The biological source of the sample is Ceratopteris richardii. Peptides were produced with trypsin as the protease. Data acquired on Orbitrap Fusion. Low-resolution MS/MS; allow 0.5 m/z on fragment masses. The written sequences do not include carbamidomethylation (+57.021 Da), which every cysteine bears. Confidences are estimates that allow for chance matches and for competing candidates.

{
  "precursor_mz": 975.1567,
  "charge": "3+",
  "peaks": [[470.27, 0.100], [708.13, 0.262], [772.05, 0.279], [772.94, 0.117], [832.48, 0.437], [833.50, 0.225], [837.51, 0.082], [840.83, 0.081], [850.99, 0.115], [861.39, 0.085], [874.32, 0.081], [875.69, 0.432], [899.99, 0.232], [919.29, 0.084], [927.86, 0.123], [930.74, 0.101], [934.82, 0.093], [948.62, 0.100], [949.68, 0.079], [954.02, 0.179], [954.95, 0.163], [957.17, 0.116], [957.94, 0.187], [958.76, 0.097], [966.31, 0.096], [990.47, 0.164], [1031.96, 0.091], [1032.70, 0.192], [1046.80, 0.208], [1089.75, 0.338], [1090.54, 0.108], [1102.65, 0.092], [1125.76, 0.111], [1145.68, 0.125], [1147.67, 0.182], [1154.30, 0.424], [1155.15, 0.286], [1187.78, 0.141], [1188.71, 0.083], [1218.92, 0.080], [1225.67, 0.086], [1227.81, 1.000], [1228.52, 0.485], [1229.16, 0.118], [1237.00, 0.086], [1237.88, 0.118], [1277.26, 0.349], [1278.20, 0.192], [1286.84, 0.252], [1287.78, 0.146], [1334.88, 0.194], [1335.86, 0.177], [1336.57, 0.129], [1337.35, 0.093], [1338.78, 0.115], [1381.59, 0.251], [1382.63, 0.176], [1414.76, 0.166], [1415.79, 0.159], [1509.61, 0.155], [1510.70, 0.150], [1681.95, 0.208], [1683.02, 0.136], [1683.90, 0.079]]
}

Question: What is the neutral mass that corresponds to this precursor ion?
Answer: 2922.448 Da, from (m/z − 1.00728) × 3.

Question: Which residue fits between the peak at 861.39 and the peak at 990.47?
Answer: gap=129.08; residue=glutamate (E); residue mass=129.04

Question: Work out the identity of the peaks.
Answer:
- 470.27: b5
- 708.13: y14 2+
- 772.05: y15 2+
- 832.48: y8
- 833.50: y8 M+1
- 837.51: y16 2+
- 861.39: b8
- 919.29: y17 2+
- 990.47: b9
- 1031.96: y19 2+
- 1046.80: b19 2+
- 1089.75: y20 2+
- 1147.67: y11
- 1154.30: y21 2+
- 1187.78: b22 2+
- 1227.81: y22 2+
- 1228.52: b23-H2O 2+ or b23-NH3 2+
- 1237.00: b23 2+
- 1277.26: y23 2+
- 1286.84: b24 2+
- 1334.88: y24 2+
- 1336.57: b25 2+
- 1381.59: b12
- 1382.63: b12 M+1
- 1414.76: y14
- 1415.79: y14 M+1
- 1509.61: b13
- 1510.70: b13 M+1

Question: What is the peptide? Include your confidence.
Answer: AALDVFEDEPYMKPGLSDLPNAVVVPH
P(correct): 99%